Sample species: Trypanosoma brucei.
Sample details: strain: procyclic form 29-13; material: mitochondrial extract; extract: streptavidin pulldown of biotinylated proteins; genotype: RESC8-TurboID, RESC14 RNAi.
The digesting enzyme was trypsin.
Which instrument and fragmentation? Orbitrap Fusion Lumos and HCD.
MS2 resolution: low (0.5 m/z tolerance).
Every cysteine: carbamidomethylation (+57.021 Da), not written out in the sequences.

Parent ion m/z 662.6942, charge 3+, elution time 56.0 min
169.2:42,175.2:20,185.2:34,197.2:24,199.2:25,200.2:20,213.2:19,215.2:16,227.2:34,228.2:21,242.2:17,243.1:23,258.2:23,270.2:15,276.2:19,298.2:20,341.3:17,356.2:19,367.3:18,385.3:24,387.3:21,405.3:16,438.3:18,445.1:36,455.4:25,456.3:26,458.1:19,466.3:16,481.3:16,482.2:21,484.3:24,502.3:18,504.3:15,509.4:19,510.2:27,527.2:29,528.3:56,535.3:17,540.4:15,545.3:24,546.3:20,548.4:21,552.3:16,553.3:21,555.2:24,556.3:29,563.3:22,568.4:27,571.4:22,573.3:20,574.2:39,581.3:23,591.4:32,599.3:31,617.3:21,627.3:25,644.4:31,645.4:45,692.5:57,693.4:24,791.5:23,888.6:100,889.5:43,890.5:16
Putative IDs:
- LVQNIMTANLPVTSVEEK 99%
Modified residues: none; Molecular formula: C86H148N22O29S; Theoretical neutral mass: 1985.0503 Da; Error: +5.3 ppm; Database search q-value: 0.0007; Source protein: NADH dehydrogenase (Tb10.6k15.0960, Q38A31); Protein positions: 159-176; Observed mass: 1985.061 Da; Order taken from the database: L1-V2, T7-L10, E17-K18
Peak annotations:
* 185.2 = a2
* 213.2 = b2
* 258.2 = y2-H2O
* 276.2 = y2
* 341.3 = b3
* 387.3 = y3-H2O
* 405.3 = y3
* 438.3 = b4-NH3
* 445.1 = y8^2
* 455.4 = b4
* 504.3 = y4
* 568.4 = b5
* 591.4 = y5
* 644.4 = y12^2
* 692.5 = y6
* 693.4 = y6 13C
* 791.5 = y7
* 888.6 = y8
* 889.5 = y8 13C